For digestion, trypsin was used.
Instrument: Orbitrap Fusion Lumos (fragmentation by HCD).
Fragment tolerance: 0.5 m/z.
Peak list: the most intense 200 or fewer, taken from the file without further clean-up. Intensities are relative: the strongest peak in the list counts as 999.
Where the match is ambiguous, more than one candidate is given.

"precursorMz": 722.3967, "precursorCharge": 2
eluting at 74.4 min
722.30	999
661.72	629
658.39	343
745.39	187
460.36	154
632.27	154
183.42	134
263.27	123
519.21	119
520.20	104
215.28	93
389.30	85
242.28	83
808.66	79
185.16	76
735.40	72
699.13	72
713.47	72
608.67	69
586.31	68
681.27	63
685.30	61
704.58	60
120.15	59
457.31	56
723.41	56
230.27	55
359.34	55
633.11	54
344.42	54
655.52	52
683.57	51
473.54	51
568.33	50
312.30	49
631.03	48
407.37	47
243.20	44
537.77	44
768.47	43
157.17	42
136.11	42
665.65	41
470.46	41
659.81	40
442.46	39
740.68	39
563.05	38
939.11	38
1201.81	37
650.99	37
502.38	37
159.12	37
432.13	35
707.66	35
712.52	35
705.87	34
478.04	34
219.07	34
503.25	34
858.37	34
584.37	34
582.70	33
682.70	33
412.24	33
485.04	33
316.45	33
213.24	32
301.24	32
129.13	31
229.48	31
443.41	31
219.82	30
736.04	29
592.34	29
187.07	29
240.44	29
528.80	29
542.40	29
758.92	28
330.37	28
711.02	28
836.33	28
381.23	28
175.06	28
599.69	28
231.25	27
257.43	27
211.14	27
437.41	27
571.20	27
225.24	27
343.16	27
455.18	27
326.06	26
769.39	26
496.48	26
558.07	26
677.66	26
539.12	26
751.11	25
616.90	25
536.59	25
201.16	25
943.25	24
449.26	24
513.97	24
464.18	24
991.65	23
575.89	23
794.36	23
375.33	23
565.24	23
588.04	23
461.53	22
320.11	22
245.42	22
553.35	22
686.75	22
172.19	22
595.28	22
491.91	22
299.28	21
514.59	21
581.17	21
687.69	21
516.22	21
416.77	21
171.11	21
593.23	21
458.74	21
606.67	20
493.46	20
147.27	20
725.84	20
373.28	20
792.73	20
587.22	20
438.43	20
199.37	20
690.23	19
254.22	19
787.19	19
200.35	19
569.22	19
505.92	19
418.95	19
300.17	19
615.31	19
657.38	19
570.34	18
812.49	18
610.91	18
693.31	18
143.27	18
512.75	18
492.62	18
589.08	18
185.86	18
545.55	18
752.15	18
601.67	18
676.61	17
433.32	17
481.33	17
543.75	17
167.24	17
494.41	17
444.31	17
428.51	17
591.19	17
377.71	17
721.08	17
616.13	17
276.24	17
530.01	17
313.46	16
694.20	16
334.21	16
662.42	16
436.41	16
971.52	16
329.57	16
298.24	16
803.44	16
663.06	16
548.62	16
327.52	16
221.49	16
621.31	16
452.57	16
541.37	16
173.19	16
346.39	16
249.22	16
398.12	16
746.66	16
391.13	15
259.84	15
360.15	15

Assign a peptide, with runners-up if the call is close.
ELTELLLLC[+57.0215]PSR
Chance of being right: 0.99

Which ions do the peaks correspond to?
y1: 175.06
y3: 359.34
y3 iso1: 360.15
b4-H2O: 455.18
y4: 519.21
b5-H2O: 568.33
b5-H2O iso1: 569.22
b5: 586.31
b5 iso1: 587.22
y5: 632.27
y5 iso1: 633.11
b6-H2O: 681.27
prec-H2O++: 713.47
y6: 745.39
b7: 812.49
y8: 971.52